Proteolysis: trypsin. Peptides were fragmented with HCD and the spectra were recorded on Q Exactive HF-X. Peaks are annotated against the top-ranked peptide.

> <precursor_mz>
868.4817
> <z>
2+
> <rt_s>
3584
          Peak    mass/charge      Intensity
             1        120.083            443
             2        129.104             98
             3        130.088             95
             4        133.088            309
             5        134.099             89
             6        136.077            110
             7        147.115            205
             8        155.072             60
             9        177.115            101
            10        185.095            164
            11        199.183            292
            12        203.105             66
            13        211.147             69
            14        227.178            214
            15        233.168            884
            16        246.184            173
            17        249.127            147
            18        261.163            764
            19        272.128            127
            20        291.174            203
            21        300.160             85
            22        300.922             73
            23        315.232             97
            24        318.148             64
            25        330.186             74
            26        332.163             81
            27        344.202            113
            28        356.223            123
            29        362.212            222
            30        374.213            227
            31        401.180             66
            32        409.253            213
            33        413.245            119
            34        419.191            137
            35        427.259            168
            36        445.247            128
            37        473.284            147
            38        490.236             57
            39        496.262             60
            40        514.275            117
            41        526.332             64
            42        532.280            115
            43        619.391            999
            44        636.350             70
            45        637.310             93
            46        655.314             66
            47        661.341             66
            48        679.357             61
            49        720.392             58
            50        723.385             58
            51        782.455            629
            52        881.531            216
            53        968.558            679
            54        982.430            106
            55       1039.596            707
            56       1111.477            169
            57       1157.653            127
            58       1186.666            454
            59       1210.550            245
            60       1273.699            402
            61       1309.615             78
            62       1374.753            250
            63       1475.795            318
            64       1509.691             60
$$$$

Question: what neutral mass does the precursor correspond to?
Using (m/z − 1.00728) × 2, the mass is 1734.949 Da.

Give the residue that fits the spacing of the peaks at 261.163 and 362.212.
The distance between the peaks is 101.049, which fits the residue mass of threonine (T), 101.048.

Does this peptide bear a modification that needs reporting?
No.

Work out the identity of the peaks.
147.115: y1, 246.184: y2, 409.253: y3, 619.391: y5, 782.455: y6, 881.531: y7, 968.558: y8, 1039.596: y9, 1186.666: y10, 1273.699: y11, 1374.753: y12, 1475.795: y13, 261.163: b2, 362.212: b3, 129.104: y1-H2O, 130.088: y1-NH3, 344.202: b3-H2O, 445.247: b4-H2O, 532.280: b5-H2O, 679.357: b6-H2O, 233.168: a2, 185.095: TT-H2O internal, 203.105: TT internal, 211.147: PL internal, 249.127: FT internal, 374.213: YPL internal, 473.284: VYPL internal, 120.083: imm(F), 136.077: imm(Y)

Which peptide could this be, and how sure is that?
IFTTSFASVYPLYVK [99%]
Likely co-fragmented peptide: LIEAVVETDEDLMMK, charge 2, m/z 868.44; its peaks: 227.178: b2, 356.223: b3, 427.259: b4, 526.332: b5, 637.310: y5, 982.430: y8, 1111.477: y9, 1210.550: y10, 1309.615: y11, 1509.691: y13